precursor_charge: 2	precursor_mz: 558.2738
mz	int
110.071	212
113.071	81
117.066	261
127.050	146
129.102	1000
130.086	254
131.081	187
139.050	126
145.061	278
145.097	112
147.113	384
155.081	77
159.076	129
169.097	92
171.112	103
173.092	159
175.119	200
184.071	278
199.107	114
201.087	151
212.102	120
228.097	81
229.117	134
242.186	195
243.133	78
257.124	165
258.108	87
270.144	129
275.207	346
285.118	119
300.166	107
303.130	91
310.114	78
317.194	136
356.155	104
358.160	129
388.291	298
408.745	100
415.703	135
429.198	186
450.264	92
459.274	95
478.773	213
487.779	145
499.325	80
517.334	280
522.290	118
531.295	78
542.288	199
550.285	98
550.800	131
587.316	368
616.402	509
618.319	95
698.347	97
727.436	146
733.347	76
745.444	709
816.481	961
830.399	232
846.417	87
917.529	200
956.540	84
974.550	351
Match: TPAMQPAGSAGK, 0.90
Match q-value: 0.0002
Taxon: Mus musculus
Order not shown by the fragments: T1-P2, M4-Q5, P6-G11
Fragment assignments: 147.113 = y1 | 587.316 = y7 | 846.417 = y9 | 199.107 = b2 | 270.144 = b3 | 129.102 = y1-H2O | 130.086 = y1-NH3 | 698.347 = y8-NH3 | 171.112 = a2

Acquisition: Species: Mus musculus. Enzyme: trypsin. Data were collected with HCD fragmentation on Orbitrap Exploris 480.